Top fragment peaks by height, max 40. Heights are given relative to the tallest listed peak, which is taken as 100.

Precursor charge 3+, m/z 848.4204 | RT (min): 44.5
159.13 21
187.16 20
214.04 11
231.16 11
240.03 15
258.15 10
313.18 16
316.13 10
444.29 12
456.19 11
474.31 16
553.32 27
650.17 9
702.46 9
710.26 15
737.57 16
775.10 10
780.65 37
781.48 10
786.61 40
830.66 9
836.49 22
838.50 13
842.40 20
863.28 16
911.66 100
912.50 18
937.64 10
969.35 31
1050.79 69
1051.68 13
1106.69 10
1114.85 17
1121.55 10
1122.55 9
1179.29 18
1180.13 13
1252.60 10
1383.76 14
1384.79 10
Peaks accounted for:
710.26 y6
863.28 y15²⁺
911.66 y16²⁺ +P
969.35 y17²⁺ +D
1050.79 y18²⁺ +Y
1114.85 y19²⁺ +Q
1179.29 y20²⁺ +E
786.61 y20³⁺
187.16 b2 +SV
316.13 b3 +E
444.29 b4 +Q
780.65 y20-H2O³⁺
1106.69 b10 or y10-NH3
159.13 W immonium
Hits:
1. SVEQYDPATDKWITKAPMTYAK (prob. 90%)
Protein: Kelch repeat protein (Ccel_0108, B8I4E2) | Position in protein: 71-92 | Precursor neutral mass: 2542.239 Da

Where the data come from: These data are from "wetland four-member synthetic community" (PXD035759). The sample: organism: Ruminiclostridium cellulolyticum + Desulfovibrio vulgaris + Methanospirillum hungatei + Methanosaeta concilii; strain: H10 + Hildenborough + JF-1 + GP6; material: cells (quad-culture cell pellet); medium: modified VM medium with 10 g/L cellulose. For digestion, trypsin was used. Run on LTQ Orbitrap Elite, fragmented with HCD. MS2 resolution: low (0.5 m/z tolerance).